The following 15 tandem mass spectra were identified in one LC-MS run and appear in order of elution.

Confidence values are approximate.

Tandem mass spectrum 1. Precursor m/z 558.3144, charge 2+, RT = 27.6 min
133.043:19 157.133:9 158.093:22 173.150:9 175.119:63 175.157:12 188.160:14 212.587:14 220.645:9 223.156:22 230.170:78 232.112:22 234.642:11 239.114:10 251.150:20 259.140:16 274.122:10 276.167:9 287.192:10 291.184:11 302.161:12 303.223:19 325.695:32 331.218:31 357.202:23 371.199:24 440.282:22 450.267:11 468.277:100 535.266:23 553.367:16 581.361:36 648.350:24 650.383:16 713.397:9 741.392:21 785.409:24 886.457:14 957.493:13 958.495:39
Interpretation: (tmt)-THIC(cam)VTR - 99%
Modifications: a TMT 6/10/11-plex tag on the N-terminus and carbamidomethylation on C4 | Formula: C44[13C]4H83N14[15N]O13S | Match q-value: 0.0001 | Species: Mus musculus
Fragment ions:
  175.119 y1
  276.167 y2
  535.266 y4
  648.350 y5
  785.409 y6
  331.218 b1
  468.277 b2
  581.361 b3
  741.392 b4
  371.199 b4++
  158.093 y1-NH3
  259.140 y2-NH3
  450.267 b2-H2O
  303.223 a1
  440.282 a2
  553.367 a3
  713.397 a4
  223.156 HI-CO internal
  251.150 HI internal
  274.122 IC(cam) internal
  133.043 immonium C(cam)
  230.170 whole tag

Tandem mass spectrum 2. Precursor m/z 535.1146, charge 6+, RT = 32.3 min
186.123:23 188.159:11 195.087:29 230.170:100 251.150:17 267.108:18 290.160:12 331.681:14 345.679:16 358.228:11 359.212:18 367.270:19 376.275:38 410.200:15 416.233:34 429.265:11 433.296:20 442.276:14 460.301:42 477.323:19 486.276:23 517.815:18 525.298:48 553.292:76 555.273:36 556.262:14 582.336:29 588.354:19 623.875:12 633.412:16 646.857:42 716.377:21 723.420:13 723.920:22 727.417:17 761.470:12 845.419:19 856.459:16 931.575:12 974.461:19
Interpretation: (tmt)-EGHHEEGGK(tmt)EDLHEEDGK(tmt)EK(tmt) - 99%
Modifications: a TMT 6/10/11-plex tag on the N-terminus, a TMT 6/10/11-plex tag on K9, a TMT 6/10/11-plex tag on K18 and a TMT 6/10/11-plex tag on K20 | Formula: C125[13C]16H221N33[15N]4O47 | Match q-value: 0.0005 | Species: Mus musculus
Fragment ions:
  376.275 y1
  460.301 y4++
  517.815 y5++
  582.336 y6++
  646.857 y7++
  359.212 b1
  416.233 b2
  553.292 b3
  345.679 b4++
  410.200 b5++
  555.273 b11+++
  525.298 a3
  195.087 GH internal
  251.150 LH internal
  267.108 HE internal
  230.170 whole tag

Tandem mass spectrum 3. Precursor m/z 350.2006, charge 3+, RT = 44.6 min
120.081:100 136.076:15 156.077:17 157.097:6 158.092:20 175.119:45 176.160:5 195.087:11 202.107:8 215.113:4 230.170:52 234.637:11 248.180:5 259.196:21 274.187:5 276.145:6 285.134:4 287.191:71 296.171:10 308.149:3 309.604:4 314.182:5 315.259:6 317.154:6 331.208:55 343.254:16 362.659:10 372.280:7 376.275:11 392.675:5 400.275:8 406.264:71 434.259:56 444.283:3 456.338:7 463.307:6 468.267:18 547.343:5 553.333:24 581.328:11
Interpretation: (tmt)-GFFHGVR - 99%
Modifications: a TMT 6/10/11-plex tag on the N-terminus | Formula: C47[13C]4H74N13[15N]O10 | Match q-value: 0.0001 | Species: Mus musculus
Fragment ions:
  175.119 y1
  274.187 y2
  331.208 y3
  468.267 y4
  234.637 y4++
  287.191 b1
  434.259 b2
  581.328 b3
  158.092 y1-NH3
  314.182 y3-NH3
  259.196 a1
  406.264 a2
  553.333 a3
  157.097 GV internal
  195.087 HG internal
  285.134 FH internal
  120.081 immonium F
  230.170 whole tag

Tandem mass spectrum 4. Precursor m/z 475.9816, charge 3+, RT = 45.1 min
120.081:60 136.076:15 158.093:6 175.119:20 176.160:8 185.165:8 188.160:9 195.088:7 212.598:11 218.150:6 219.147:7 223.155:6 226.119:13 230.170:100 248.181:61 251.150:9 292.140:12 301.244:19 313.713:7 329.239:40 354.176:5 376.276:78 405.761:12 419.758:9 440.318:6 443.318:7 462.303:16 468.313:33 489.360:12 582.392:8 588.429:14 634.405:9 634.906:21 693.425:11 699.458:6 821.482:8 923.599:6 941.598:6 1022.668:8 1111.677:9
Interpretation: (tmt)-VRPQQLVK(tmt) - 98%
Modifications: a TMT 6/10/11-plex tag on the N-terminus and a TMT 6/10/11-plex tag on K8 | Formula: C59[13C]8H118N16[15N]2O15 | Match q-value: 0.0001
Fragment ions:
  376.276 y1
  588.429 y3
  941.598 y6
  329.239 b1
  582.392 b3
  419.758 b5++
  699.458 y4-NH3
  468.313 b2-NH3
  693.425 b4-NH3
  821.482 b5-NH3
  301.244 a1
  354.176 PQQ internal
  230.170 whole tag

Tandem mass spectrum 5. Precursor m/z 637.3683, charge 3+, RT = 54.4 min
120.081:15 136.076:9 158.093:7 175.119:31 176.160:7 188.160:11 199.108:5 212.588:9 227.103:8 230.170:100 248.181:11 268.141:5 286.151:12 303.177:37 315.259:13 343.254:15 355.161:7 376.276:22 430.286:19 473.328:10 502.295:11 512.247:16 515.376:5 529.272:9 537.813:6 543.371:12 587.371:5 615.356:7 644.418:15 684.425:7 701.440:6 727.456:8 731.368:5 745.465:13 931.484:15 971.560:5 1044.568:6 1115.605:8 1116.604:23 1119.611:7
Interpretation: (tmt)-AK(tmt)SEEALSEMK(tmt) - 90%
Modifications: a TMT 6/10/11-plex tag on the N-terminus, a TMT 6/10/11-plex tag on K2 and a TMT 6/10/11-plex tag on K11 | Formula: C74[13C]12H147N16[15N]3O26S | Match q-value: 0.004 | Species: Mus musculus
Fragment ions:
  376.276 y1
  502.295 b5++
  537.813 b6++
  230.170 whole tag

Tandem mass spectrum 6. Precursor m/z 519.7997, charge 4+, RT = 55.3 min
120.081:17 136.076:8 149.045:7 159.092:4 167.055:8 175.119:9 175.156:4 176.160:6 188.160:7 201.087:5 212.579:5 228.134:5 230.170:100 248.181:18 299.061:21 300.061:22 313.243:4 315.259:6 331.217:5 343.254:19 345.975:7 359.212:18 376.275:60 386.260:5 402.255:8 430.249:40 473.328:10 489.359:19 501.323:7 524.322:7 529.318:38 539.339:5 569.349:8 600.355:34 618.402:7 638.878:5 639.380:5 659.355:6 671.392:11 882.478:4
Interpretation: (tmt)-EAVAAEAK(tmt)DDELK(tmt) - 99%
Modifications: a TMT 6/10/11-plex tag on the N-terminus, a TMT 6/10/11-plex tag on K8 and a TMT 6/10/11-plex tag on K13 | Formula: C82[13C]12H157N18[15N]3O30 | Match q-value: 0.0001 | Species: Mus musculus
Fragment ions:
  376.275 y1
  489.359 y2
  618.402 y3
  638.878 y7++
  359.212 b1
  430.249 b2
  529.318 b3
  600.355 b4
  671.392 b5
  331.217 a1
  402.255 a2
  501.323 a3
  201.087 AE internal
  659.355 AK(tmt)DD internal
  230.170 whole tag
  639.380 y7++ iso1

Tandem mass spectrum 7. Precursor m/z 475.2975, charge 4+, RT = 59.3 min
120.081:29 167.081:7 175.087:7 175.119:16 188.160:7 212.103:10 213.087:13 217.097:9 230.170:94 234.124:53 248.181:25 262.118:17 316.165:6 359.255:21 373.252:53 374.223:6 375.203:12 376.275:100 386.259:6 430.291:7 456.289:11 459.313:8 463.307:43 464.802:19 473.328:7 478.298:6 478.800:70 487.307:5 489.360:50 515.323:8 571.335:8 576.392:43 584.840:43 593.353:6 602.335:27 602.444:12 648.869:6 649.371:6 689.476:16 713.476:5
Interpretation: (tmt)-TGK(tmt)PNPDQLLK(tmt) - 99%
Modifications: a TMT 6/10/11-plex tag on the N-terminus, a TMT 6/10/11-plex tag on K3 and a TMT 6/10/11-plex tag on K11 | Formula: C77[13C]12H151N18[15N]3O23 | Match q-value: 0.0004 | Species: Mus musculus
Fragment ions:
  376.275 y1
  489.360 y2
  602.444 y3
  373.252 b3++
  478.800 b5++
  584.840 b7++
  648.869 b8++
  713.476 y4-NH3
  212.103 PN internal
  213.087 PD internal
  230.170 whole tag
  649.371 b8++ iso1

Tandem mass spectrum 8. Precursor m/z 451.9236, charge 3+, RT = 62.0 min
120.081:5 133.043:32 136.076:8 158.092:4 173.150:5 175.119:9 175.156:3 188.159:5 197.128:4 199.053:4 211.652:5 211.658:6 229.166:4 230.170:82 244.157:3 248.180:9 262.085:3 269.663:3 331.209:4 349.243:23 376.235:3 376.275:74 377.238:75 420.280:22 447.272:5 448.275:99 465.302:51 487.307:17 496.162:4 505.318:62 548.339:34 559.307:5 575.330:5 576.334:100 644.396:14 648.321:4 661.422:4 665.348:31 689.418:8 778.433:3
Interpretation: (tmt)-FAQLC(cam)EK(tmt) - 99%
Modifications: a TMT 6/10/11-plex tag on the N-terminus, carbamidomethylation on C5 and a TMT 6/10/11-plex tag on K7 | Formula: C55[13C]8H102N12[15N]2O16S | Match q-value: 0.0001
Fragment ions:
  376.275 y1
  505.318 y2
  665.348 y3
  778.433 y4
  377.238 b1
  448.275 b2
  576.334 b3
  689.418 b4
  487.307 y2-H2O
  244.157 y2-H2O++
  648.321 y3-NH3
  559.307 b3-NH3
  349.243 a1
  420.280 a2
  548.339 a3
  661.422 a4
  120.081 immonium F
  133.043 immonium C(cam)
  230.170 whole tag

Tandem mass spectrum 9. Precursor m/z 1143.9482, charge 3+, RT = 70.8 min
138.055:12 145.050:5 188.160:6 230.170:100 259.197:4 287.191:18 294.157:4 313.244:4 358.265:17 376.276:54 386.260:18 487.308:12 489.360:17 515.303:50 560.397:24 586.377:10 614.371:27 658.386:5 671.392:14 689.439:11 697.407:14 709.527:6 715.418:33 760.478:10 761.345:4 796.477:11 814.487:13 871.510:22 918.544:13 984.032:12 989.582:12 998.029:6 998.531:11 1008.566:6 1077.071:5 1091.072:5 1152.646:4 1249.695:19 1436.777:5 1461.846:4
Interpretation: (tmt)-GVEVTVGHEQEEGGK(tmt)WPYAGTAEAIK(tmt) - 99%
Modifications: a TMT 6/10/11-plex tag on the N-terminus, a TMT 6/10/11-plex tag on K15 and a TMT 6/10/11-plex tag on K26 | Formula: C145[13C]12H244N35[15N]3O47 | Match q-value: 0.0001
Fragment ions:
  376.276 y1
  489.360 y2
  560.397 y3
  689.439 y4
  760.478 y5
  918.544 y7
  989.582 y8
  1152.646 y9
  1249.695 y10
  287.191 b1
  386.260 b2
  515.303 b3
  614.371 b4
  715.418 b5
  814.487 b6
  871.510 b7
  1008.566 b8
  998.029 b15++
  1091.072 b16++
  697.407 b5-H2O
  796.477 b6-H2O
  259.197 a1
  358.265 a2
  487.308 a3
  586.377 a4
  294.157 VGH internal
  658.386 GGK(tmt)W internal
  230.170 whole tag
  998.531 b15++ iso1

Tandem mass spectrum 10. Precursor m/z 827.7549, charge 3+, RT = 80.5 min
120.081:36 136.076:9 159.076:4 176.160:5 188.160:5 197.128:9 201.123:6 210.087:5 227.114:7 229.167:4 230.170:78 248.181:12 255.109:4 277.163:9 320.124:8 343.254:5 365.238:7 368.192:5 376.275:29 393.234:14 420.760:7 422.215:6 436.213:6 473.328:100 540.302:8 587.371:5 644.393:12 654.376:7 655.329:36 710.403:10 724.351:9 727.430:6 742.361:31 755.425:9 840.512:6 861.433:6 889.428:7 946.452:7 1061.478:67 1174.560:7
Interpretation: (tmt)-YFDSFGDLSSASAIM(ox)GNPK(tmt) - 99%
Modifications: a TMT 6/10/11-plex tag on the N-terminus, oxidation on M15 and a TMT 6/10/11-plex tag on K19 | Formula: C105[13C]8H171N23[15N]2O35S | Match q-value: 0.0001
Fragment ions:
  376.275 y1
  473.328 y2
  587.371 y3
  644.393 y4
  393.234 b1
  540.302 b2
  655.329 b3
  742.361 b4
  889.428 b5
  946.452 b6
  1061.478 b7
  1174.560 b8
  727.430 y5-CH4SO
  840.512 y6-CH4SO
  861.433 y15-H2O++
  724.351 b4-H2O
  365.238 a1
  159.076 SA internal
  201.123 LS internal
  320.124 FGD internal
  120.081 immonium F
  136.076 immonium Y
  230.170 whole tag

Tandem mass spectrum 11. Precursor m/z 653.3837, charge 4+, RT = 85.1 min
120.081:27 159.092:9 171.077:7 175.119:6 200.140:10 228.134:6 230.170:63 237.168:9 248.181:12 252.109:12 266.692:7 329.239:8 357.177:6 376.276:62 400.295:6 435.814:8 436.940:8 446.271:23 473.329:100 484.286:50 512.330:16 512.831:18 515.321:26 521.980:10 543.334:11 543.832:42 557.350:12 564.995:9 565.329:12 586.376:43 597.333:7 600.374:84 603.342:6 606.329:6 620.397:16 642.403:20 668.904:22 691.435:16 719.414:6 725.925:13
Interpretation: (tmt)-VIDK(tmt)DGIHNLENIAFPK(tmt) - 99%
Modifications: a TMT 6/10/11-plex tag on the N-terminus, a TMT 6/10/11-plex tag on K4 and a TMT 6/10/11-plex tag on K17 | Formula: C111[13C]12H199N26[15N]3O32 | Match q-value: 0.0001 | Species: Mus musculus
Fragment ions:
  376.276 y1
  473.329 y2
  237.168 y2++
  620.397 y3
  691.435 y4
  329.239 b1
  557.350 b3
  515.321 b5++
  543.832 b6++
  600.374 b7++
  668.904 b8++
  446.271 b8+++
  725.925 b9++
  484.286 b9+++
  521.980 b10+++
  564.995 b11+++
  200.140 NL-CO internal
  228.134 NL internal
  252.109 HN internal
  357.177 NLE internal
  586.376 IDK(tmt) internal
  120.081 immonium F
  230.170 whole tag
  565.329 b11+++ iso1
Apparently also in the isolation window: (tmt)-AEIVPVTTTVLDDK(tmt), charge 3, m/z 653.72; its peaks: b3 543.334, y3 606.329, b4 642.403, y4 719.414

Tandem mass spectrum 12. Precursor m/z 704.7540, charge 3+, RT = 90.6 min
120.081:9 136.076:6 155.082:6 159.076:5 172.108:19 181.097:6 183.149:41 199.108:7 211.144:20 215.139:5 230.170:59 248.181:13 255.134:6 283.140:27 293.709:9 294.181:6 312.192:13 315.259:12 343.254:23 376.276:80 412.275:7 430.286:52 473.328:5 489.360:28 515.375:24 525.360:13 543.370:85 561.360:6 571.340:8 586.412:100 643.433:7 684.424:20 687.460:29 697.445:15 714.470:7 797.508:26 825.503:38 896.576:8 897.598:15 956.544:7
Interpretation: (tmt)-ISLPGQMTGTPITPLK(tmt) - 99%
Modifications: a TMT 6/10/11-plex tag on the N-terminus and a TMT 6/10/11-plex tag on K16 | Formula: C90[13C]8H168N20[15N]2O26S | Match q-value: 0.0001 | Species: Mus musculus
Fragment ions:
  376.276 y1
  489.360 y2
  586.412 y3
  293.709 y3++
  687.460 y4
  897.598 y6
  343.254 b1
  430.286 b2
  543.370 b3
  697.445 b5
  825.503 b6
  956.544 b7
  412.275 b2-H2O
  525.360 b3-H2O
  315.259 a1
  515.375 a3
  797.508 a6
  155.082 PG internal
  159.076 TG internal
  181.097 TP-H2O internal
  183.149 LP-CO internal
  199.108 TP internal
  211.144 LP internal
  215.139 IT internal
  283.140 PGQ internal
  294.181 TPI-H2O internal
  312.192 TPI internal
  230.170 whole tag

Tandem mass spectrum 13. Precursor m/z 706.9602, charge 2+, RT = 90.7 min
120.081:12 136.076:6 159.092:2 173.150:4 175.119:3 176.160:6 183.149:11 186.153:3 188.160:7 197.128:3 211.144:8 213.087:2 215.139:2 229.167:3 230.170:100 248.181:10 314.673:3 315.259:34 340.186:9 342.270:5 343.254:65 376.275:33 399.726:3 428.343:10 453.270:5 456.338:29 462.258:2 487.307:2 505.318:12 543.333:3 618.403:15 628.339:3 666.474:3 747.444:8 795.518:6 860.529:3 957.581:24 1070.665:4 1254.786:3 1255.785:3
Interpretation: (tmt)-LLPLELEK(tmt) - 99%
Modifications: a TMT 6/10/11-plex tag on the N-terminus and a TMT 6/10/11-plex tag on K8 | Formula: C61[13C]8H119N11[15N]2O17 | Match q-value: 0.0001 | Species: Mus musculus
Fragment ions:
  376.275 y1
  505.318 y2
  618.403 y3
  747.444 y4
  860.529 y5
  957.581 y6
  1070.665 y7
  343.254 b1
  456.338 b2
  666.474 b4
  795.518 b5
  487.307 y2-H2O
  315.259 a1
  428.343 a2
  183.149 LP-CO internal
  211.144 LP internal
  340.186 PLE internal
  453.270 LPLE internal
  230.170 whole tag

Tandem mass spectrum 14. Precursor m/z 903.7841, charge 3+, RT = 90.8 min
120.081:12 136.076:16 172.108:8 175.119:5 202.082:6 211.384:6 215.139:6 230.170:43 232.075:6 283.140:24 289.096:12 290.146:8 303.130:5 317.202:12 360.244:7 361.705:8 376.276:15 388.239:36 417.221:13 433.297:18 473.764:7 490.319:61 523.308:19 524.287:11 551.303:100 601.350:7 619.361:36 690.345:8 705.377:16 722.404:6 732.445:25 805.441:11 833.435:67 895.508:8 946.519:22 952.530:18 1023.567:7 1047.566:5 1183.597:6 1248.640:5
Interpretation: (tmt)-SAYPGQITSNMFC(cam)AGYLEGGK(tmt) - 99%
Modifications: a TMT 6/10/11-plex tag on the N-terminus, carbamidomethylation on C13 and a TMT 6/10/11-plex tag on K21 | Formula: C114[13C]8H187N27[15N]2O36S2 | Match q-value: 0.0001 | Species: Bos taurus
Fragment ions:
  376.276 y1
  433.297 y2
  490.319 y3
  619.361 y4
  732.445 y5
  895.508 y6
  952.530 y7
  1023.567 y8
  1183.597 y9
  317.202 b1
  388.239 b2
  551.303 b3
  705.377 b5
  833.435 b6
  946.519 b7
  1047.566 b8
  1248.640 b10
  601.350 y4-H2O
  360.244 a2
  523.308 a3
  805.441 a6
  202.082 SN internal
  215.139 IT internal
  232.075 C(cam)A internal
  283.140 PGQ internal
  289.096 C(cam)AG internal
  303.130 TSN internal
  120.081 immonium F
  136.076 immonium Y
  230.170 whole tag

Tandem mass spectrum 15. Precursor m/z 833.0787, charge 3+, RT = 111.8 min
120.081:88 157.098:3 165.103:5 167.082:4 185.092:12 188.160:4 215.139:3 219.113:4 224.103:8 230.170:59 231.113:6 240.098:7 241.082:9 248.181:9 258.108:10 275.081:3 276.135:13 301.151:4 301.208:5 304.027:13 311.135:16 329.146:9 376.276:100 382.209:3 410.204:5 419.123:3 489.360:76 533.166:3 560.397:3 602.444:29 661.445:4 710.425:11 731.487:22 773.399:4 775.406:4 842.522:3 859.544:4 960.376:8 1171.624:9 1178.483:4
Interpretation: (ac)-AAPSGSVNC(cam)EEFAEFQELLK(tmt) - 90%
Modifications: acetylation on the N-terminus, carbamidomethylation on C9 and a TMT 6/10/11-plex tag on K20 | Formula: C107[13C]4H170N25[15N]O37S | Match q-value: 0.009 | Species: Mus musculus
Fragment ions:
  376.276 y1
  489.360 y2
  602.444 y3
  731.487 y4
  859.544 y5
  185.092 b2
  842.522 y5-NH3
  167.082 b2-H2O
  157.098 a2
  219.113 FA internal
  240.098 QE-H2O internal
  258.108 QE internal
  275.081 NC(cam) internal
  276.135 FQ internal
  301.151 SVN internal
  329.146 PSGS internal
  419.123 C(cam)EE internal
  533.166 NC(cam)EE internal
  120.081 immonium F
  230.170 whole tag

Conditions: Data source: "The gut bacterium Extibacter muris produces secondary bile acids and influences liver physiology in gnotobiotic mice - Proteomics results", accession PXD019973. Source organism: Mus musculus. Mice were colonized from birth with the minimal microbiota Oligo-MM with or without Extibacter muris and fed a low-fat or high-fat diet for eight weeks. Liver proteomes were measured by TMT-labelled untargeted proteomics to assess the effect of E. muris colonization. Sample conditions: material: liver. The enzyme used for digestion was trypsin. The instrument used was Q Exactive HF.